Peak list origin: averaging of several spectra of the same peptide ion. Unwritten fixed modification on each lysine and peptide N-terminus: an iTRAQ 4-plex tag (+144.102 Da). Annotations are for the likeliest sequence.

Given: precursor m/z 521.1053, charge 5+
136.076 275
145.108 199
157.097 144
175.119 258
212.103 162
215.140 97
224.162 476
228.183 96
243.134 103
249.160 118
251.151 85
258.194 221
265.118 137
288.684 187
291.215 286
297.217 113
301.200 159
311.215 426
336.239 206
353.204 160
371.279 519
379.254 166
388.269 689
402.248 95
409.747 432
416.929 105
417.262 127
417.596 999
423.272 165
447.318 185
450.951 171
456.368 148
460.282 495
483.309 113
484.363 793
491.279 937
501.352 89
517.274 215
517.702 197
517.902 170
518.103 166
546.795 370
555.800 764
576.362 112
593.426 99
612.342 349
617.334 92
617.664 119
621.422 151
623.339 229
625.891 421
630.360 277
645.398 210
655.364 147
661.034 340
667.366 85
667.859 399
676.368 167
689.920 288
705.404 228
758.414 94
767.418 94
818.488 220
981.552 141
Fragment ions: immonium Y 136.076, tag ion 145.108, y1 175.119, LE-CO internal 215.140, y2++ 224.162, LE internal 243.134, LH internal 251.151, b1 258.194, y3++ 288.684, b4++ 311.215, b6+++ 336.239, y4++ 353.204, b2 371.279, b7+++ 379.254, KE internal 402.248, y5++ 409.747, b8+++ 417.596, y2 447.318, a3 456.368, b9+++ 460.282, b3 484.363, y6++ 491.279, KED internal 517.274, prec-NH3^5 517.702, prec-NH3^5 iso1 517.902, prec-NH3^5 iso2 518.103, y7-H2O++ 546.795, y7++ 555.800, y3 576.362, a4 593.426, y8++ 612.342, b4 621.422, y12+++ 623.339, b8++ 625.891, LKED internal 630.360, y13+++ 661.034, y9-H2O++ 667.366, y9-NH3++ 667.859, y9++ 676.368, b9++ 689.920, y4 705.404, y5 818.488, y6 981.552
Peptide call: IILHLKEDQLEYLEEKR
Estimated confidence: 0.99
Calculated mass: 2600.4903 Da | Backbone bonds with an ion: 16 of 16 | Order taken from the database: none

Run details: The sample derives from Plasmodium falciparum. Precursors were fragmented using HCD.